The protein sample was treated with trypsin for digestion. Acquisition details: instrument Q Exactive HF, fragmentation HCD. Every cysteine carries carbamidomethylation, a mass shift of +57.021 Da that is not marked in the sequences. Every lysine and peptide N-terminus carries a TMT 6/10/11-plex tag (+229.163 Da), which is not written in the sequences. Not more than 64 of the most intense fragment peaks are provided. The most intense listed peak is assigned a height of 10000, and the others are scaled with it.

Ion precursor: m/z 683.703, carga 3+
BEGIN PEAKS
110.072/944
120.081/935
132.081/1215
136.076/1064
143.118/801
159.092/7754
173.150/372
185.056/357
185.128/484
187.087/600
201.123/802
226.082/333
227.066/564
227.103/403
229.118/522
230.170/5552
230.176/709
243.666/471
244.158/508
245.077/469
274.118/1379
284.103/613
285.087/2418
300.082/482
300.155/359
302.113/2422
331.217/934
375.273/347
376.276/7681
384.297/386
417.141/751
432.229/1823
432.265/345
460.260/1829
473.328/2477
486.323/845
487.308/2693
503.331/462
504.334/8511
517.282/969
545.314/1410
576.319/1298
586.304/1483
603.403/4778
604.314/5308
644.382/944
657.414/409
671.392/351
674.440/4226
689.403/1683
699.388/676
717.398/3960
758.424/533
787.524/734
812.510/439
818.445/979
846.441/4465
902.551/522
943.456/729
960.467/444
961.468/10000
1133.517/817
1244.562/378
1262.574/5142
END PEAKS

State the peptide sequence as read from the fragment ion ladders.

A neutral mass of 2048.087 Da follows from the precursor at m/z 683.703 with charge 3+.

y series read C-terminus first; origin at water plus a proton (19.018):
y1 376.276: +357.258 = K(+229.16)
y2 504.334: +128.058 = Q
y3 603.403: +99.069 = V
y4 674.440: +71.037 = A
y5 787.524: +113.084 = L/I
y6 902.551: +115.027 = D
Gap from the last y ion to MH+: 1146.54 = unidentified residues

Series: b; read from: N-terminus; start: a proton (1.007):
b1 331.217: +330.210 = T with the terminal +229.16
b2 460.260: +129.043 = E
b3 517.282: +57.022 = G
b4 604.314: +87.032 = S
b5 717.398: +113.084 = L/I
b6 846.441: +129.043 = E
b7 961.468: +115.027 = D
b9 1262.574: +301.106 = a mass that would fit D + W

Joining the ladders at b 961.468 and y 902.551: 186.08 = W

The spectrum is assigned to TEGSLEDWDIAVQK, calculated mass 2048.083 Da. The masses do not tell L from I, so that choice is not read from the ladders.

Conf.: very high, 99%
Peak identities: 961.47 b7 | 504.33 y2 | 159.09 imm. W | 376.28 y1 | 230.17 tag ion | 604.31 b4 | 1262.57 b9 | 603.40 y3 | 846.44 b6 | 674.44 y4 | 717.40 b5 | 487.31 y2-NH3 | 302.11 DW internal | 460.26 b2 | 689.40 a5 | 586.30 b4-H2O | 274.12 DW-CO internal | 576.32 a4 | 818.45 a6 | 517.28 b3 | 331.22 b1 | 486.32 y2-H2O | 201.12 SL internal | 417.14 DWD internal | 787.52 y5 | 943.46 b7-H2O | 699.39 b5-H2O | 227.07 ED-H2O internal | 229.12 DI internal | 902.55 y6 | 244.16 y2-NH3²⁺ | 185.13 IA internal | 245.08 ED internal | 657.41 y4-NH3 | 1244.56 b9-H2O | 300.16 DIA internal | 432.27 a2